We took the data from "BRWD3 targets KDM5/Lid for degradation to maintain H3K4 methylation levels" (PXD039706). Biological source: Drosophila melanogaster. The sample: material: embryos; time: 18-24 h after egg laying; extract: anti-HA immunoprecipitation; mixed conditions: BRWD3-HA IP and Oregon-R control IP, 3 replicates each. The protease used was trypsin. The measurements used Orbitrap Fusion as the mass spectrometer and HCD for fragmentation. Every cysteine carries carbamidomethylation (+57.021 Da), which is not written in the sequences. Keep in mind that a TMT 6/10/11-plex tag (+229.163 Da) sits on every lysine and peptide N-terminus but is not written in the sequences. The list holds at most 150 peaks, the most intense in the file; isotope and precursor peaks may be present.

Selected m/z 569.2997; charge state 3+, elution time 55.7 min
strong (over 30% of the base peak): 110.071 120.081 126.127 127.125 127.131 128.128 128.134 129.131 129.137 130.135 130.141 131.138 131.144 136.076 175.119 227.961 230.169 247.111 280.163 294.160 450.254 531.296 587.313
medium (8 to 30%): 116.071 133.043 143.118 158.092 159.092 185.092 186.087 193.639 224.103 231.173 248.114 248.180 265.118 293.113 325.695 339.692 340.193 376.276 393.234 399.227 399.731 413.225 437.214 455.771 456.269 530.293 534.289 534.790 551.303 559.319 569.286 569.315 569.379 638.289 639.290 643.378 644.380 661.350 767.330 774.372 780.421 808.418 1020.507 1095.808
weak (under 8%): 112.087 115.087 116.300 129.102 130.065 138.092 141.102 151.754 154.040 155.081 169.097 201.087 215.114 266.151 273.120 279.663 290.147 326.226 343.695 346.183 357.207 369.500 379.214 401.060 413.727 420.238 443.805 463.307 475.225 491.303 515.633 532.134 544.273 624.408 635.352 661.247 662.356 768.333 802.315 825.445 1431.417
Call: YGHVANAEVVFDR - 0.99
Modifications: only the fixed ones | Elemental formula: C74[13C]4H117N20[15N]O22 | Monoisotopic mass: 1704.8787 Da | Matched intensity: 57% | Bonds covered: 9 of 12 | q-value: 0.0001
Annotation:
131.14: reporter
110.07: H immonium
128.13: reporter
127.13: reporter
230.17: intact tag
129.13: reporter
175.12: y1
450.25: b2
136.08: Y immonium
587.31: b3
126.13: reporter
120.08: F immonium
294.16: b3^2
127.13: reporter
131.14: reporter
129.14: reporter
130.14: reporter
130.14: reporter
128.13: reporter
559.32: a3
158.09: y1-NH3
393.23: b1
437.21: y3
1020.51: y9
231.17: intact tag+i
399.23: internal-AEVV
290.15: y2
635.35: y5
273.12: y2-NH3
112.09: R-NH3 immonium
343.70: b4^2
379.21: b5^2